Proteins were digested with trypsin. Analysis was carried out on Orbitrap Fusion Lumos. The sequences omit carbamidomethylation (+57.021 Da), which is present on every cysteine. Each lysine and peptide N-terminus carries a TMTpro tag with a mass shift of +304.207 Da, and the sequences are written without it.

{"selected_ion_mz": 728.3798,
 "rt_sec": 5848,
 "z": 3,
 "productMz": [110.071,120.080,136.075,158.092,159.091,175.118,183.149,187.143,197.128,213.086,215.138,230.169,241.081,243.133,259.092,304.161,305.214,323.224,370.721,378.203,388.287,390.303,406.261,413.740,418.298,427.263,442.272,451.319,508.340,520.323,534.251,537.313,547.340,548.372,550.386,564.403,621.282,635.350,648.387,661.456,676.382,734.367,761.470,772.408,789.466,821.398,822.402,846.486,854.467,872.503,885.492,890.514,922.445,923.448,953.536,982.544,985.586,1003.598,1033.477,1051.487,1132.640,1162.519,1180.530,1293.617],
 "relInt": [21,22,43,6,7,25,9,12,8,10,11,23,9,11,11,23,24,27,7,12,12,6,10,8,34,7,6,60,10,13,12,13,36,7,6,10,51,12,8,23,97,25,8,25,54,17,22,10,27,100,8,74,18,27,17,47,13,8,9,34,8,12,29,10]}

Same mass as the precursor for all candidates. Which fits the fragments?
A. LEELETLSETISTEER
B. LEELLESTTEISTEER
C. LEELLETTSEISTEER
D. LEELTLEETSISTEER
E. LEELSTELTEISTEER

D

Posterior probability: 99%
Ion assignments: y1-NH3 (158.092), y1 (175.118), int(LT-CO) (187.143), int(LT-H2O) (197.128), int(LT) (215.138), int(EE-H2O) (241.081), int(EL) (243.133), int(EE) (259.092), y2 (304.161), cleaved tag (305.214), a1 (390.303), b1 (418.298), y4 (534.251), b2 (547.340), y5 (621.282), a3 (648.387), b3 (676.382), y6 (734.367), a4 (761.470), b4 (789.466), y7 (821.398), b5-H2O (872.503), b5 (890.514), y8 (922.445), b6-H2O (985.586), b6 (1003.598), y9-H2O (1033.477), y9 (1051.487), b7 (1132.640), y10-H2O (1162.519), y10 (1180.530), y11 (1293.617)